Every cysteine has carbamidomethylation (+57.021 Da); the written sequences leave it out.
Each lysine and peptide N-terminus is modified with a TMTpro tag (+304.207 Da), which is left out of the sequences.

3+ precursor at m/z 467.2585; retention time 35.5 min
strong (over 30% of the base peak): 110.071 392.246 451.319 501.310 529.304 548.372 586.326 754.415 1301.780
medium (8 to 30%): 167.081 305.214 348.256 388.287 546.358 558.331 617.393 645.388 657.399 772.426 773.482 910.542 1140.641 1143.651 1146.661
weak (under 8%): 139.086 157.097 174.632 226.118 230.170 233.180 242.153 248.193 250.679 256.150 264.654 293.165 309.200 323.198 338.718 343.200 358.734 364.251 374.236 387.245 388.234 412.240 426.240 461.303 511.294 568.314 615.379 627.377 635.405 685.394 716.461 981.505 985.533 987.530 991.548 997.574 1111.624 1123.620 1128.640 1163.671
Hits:
1) SHGVS[Phospho]PK: very high, 99%
Modified residues: phosphorylation on S5
Precursor mass error: +1.4 ppm
Matched intensity: 71%
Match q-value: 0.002
Peak identities: 110.071 imm(H), 157.097 internal-GV, 256.150 b2-H2O++, 305.214 tag ion, 309.200 y3-H3PO4++, 343.200 b4++, 358.734 y4-H3PO4++, 364.251 a1, 387.245 y5-H3PO4++, 392.246 b1, 426.240 b6-H3PO4++, 451.319 y1, 501.310 a2, 511.294 b2-H2O, 529.304 b2, 548.372 y2, 558.331 a3, 568.314 b3-H2O, 586.326 b3, 617.393 y3-H3PO4, 657.399 a4, 685.394 b4, 716.461 y4-H3PO4, 754.415 b5-H3PO4, 773.482 y5-H3PO4, 910.542 y6-H3PO4

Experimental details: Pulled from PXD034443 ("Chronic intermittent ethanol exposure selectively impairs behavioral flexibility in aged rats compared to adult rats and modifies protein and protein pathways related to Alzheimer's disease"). Derived from Rattus norvegicus. Conditions of this sample: material: hippocampus; time: aged (70 weeks old at start); extract: phosphopeptide enrichment; tmt mix: ethanol gavage and water gavage rats; fraction: 11. Digestion of the proteins employed trypsin. The instrument in this experiment was Q Exactive HF.